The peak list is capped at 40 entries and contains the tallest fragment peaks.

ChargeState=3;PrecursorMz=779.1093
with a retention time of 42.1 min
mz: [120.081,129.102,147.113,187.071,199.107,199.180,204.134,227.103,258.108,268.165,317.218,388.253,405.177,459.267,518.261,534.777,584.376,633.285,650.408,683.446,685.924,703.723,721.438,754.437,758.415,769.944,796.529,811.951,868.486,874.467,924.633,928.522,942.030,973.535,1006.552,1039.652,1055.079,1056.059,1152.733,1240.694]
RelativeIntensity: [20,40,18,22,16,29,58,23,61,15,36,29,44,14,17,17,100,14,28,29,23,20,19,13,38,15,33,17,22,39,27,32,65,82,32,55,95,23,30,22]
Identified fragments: 459.267 (y4), 758.415 (y7 +GEI), 928.522 (y9 +GI), 754.437 (y14(2+)), 811.951 (y15(2+) +D), 868.486 (y16(2+) +I), 942.030 (y17(2+) +F), 1006.552 (y18(2+) +E), 1055.079 (y19(2+) +P), 703.723 (y19(3+)), 199.180 (a2), 120.081 (Imm-F)
Putative IDs:
1. LIPEFIDRPNVLGIGEIGLNR (fairly high, 90%)
Modified residues: none
Elemental formula: C106H175N29O30
Error: +0.0 ppm
Cleavages seen: 9 of 20
Protein's organism: Akkermansia muciniphila
Observed mass: 2334.306 Da
Further peaks fit a co-eluting peptide: DAAFLDKLVPVALGK, 2+, precursor 778.96. Ions: 147.113 (y1), 187.071 (b2), 204.134 (y2), 258.108 (b3), 317.218 (y3), 388.253 (y4), 405.177 (b4), 518.261 (b5), 584.376 (y6), 633.285 (b6), 683.446 (y7), 796.529 (y8), 874.467 (b8), 973.535 (b9), 1039.652 (y10), 1152.733 (y11), 1240.694 (b12)

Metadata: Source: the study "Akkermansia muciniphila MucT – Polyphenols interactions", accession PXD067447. The origin of the sample is Akkermansia muciniphila ATCC BAA-835. Sample details: strain: MucT (ATCC BAA-835); material: cells; medium: basal medium; treatment: vehicle control; time: 21 h. The proteins had been digested by trypsin. Fragmentation: HCD; instrument: Orbitrap Exploris 480.